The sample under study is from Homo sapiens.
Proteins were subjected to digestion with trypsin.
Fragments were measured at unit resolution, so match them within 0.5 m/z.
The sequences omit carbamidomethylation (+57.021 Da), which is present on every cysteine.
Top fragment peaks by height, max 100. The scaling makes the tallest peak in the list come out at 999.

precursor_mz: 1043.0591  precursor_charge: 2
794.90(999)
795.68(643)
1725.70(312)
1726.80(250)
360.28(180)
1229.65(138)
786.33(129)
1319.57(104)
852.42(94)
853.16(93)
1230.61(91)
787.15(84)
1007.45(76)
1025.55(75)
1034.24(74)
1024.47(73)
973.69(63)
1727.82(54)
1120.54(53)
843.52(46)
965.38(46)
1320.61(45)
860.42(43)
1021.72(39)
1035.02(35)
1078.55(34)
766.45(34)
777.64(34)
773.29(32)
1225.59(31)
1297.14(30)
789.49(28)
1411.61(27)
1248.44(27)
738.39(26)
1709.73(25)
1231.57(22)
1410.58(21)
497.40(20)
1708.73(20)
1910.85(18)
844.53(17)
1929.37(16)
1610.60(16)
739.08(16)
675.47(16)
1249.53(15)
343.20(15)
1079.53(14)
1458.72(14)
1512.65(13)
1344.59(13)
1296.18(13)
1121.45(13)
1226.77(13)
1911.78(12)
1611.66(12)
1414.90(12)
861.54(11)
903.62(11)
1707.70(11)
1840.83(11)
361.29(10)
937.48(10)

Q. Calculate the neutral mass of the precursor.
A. 2084.104 Da, from (m/z − 1.00728) × 2.

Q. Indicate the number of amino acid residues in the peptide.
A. Residues: 18.

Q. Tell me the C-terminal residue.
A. R (arginine).

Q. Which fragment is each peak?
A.
360.28  y3
789.49  y7
860.42  y8
1007.45  y9
1120.54  y10
1248.44  y11
1319.57  y12
794.90  y14++
852.42  y15++
973.69  y17++
497.40  b4
766.45  b6
965.38  b8
1078.55  b9
1225.59  b10
1410.58  b12
1725.70  b15
1708.73  b15-NH3
786.33  y14-H2O++ or y14-NH3++
1034.24  precursor-H2O++
361.29  y3 M+1
861.54  y8 M+1
1079.53  b9 M+1
1121.45  y10 M+1
1226.77  b10 M+1
1249.53  y11 M+1
1320.61  y12 M+1
1709.73  b15-NH3 M+1
1726.80  b15 M+1

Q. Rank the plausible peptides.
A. [Delta:H(2)C(2)]-IIEDLRAQIFANTVDNAR, 0.85

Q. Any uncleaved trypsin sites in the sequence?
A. The count is 1, after R6.

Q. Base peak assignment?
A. m/z 794.90: y14++, the last 14 residues (LRAQIFANTVDNAR), charge 2+.

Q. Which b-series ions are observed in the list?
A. b4, b6, b8, b9, b10, b12 and b15.